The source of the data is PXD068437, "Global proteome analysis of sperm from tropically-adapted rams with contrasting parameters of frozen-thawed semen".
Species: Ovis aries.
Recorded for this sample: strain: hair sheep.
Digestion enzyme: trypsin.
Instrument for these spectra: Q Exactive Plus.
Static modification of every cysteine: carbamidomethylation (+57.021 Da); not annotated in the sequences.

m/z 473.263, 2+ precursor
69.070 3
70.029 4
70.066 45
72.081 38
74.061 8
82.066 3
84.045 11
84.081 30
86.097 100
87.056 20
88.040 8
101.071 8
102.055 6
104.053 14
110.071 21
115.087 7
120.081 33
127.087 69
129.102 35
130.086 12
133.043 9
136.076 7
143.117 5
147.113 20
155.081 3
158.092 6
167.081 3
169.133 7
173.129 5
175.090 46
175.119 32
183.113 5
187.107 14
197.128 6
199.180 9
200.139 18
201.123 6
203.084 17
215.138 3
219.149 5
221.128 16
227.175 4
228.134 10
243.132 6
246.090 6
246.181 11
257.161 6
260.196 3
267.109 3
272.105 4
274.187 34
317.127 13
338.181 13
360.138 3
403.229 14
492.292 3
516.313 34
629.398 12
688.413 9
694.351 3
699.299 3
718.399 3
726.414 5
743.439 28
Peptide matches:
* AMNIIEVR (confident, 99%)
Formula: C40H72N12O12S
Monoisotopic mass: 944.5113 Da
Share of listed intensity explained: 52%
Bonds covered: 6 of 7
Measured neutral mass: 944.511 Da
Residues the ladder does not order: A1-M2
Fragment matches: y1 = 175.119, y2 = 274.187, y3 = 403.229, y4 = 516.313, y5 = 629.398, y6 = 743.439, b2 = 203.084, b3 = 317.127, y1-NH3 = 158.092, y2-NH3 = 257.161, y6-NH3 = 726.414, a2 = 175.090, int(II-CO) = 199.180, int(NI-CO) = 200.139, int(IE-CO) = 215.138, int(II) = 227.175, int(NI) = 228.134, int(IE) = 243.132, int(MN) = 246.090, V immonium = 72.081, E-H2O immonium = 84.045, L/I immonium = 86.097, N immonium = 87.056, E immonium = 102.055, M immonium = 104.053